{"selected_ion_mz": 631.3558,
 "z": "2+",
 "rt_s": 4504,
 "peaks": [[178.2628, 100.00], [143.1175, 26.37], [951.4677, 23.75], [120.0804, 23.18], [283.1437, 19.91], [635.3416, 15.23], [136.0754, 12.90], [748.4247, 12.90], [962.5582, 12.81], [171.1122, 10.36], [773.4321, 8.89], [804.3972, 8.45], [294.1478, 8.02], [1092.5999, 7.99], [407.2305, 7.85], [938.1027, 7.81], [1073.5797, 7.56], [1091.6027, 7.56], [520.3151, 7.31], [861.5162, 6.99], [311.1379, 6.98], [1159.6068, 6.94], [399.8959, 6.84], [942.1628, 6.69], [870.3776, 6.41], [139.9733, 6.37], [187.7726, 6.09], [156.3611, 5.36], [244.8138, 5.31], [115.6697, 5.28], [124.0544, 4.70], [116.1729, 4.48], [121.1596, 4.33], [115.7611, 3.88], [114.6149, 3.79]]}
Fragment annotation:
- 294.1478: y2
- 407.2305: y3
- 520.3151: y4
- 635.3416: y5
- 748.4247: y6
- 861.5162: y7
- 962.5582: y8
- 1091.6027: y9
- 171.1122: b2
- 1073.5797: y9-H2O
- 143.1175: a2
- 1092.5999: y9 iso1
Candidate: AVETLLDLIM[Oxidation]K (99%)
Modified residues: oxidation on M10; Chemical formula: C56H100N12O18S; Monoisotopic mass: 1260.6999 Da; Source protein: small monomeric GTPase (RAB27B, A0A8I5NXH5); Stretches of unproven order: A1-V2, M10-K11

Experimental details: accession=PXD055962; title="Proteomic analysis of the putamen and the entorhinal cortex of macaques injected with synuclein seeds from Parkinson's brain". Sample conditions: organism: Papio (baboon). For digestion, trypsin was used. Spectra from Orbitrap Fusion Lumos, fragmentation method HCD.